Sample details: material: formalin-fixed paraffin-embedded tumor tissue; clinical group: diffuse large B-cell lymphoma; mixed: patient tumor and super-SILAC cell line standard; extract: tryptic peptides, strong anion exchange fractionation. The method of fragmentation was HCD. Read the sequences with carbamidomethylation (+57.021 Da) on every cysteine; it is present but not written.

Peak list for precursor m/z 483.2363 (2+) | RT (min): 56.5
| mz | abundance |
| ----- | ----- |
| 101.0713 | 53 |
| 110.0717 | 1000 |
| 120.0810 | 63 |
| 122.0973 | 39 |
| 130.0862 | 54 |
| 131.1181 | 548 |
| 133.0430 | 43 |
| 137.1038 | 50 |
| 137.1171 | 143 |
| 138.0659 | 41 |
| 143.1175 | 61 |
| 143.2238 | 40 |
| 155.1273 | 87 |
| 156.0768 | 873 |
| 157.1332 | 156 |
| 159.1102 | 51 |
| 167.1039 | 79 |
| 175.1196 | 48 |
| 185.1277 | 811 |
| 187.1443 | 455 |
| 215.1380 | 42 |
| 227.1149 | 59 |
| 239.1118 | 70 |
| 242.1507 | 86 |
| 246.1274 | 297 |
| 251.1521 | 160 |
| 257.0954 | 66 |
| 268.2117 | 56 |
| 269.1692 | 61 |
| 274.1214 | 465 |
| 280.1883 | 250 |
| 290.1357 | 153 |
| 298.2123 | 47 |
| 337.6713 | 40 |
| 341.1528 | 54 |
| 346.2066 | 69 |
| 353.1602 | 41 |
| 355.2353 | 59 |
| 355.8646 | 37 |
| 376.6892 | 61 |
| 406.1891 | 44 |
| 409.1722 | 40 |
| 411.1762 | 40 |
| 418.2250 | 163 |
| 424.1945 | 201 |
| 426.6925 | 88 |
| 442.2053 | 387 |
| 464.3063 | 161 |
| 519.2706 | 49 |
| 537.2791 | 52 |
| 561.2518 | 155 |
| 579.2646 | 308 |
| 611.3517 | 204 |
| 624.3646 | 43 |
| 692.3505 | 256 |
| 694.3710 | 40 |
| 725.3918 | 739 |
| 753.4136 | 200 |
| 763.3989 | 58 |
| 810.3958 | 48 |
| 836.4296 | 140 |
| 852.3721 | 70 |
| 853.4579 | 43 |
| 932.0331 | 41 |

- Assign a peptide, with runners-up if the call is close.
  ICIHTNAH
Est. probability: 0.99
Alternatives: none

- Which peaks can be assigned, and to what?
  110.0717 Imm-H
133.0430 Imm-C(cam)
138.0659 y1-H2O
156.0768 y1
227.1149 y2
246.1274 a2
251.1521 internal-IH
274.1214 b2
290.1357 y5^2
337.6713 y6-H2O^2
341.1528 y3
353.1602 internal-HTN
424.1945 y4-H2O
426.6925 y7^2
442.2053 y4
561.2518 y5-H2O
579.2646 y5
692.3505 y6
810.3958 b7
852.3721 y7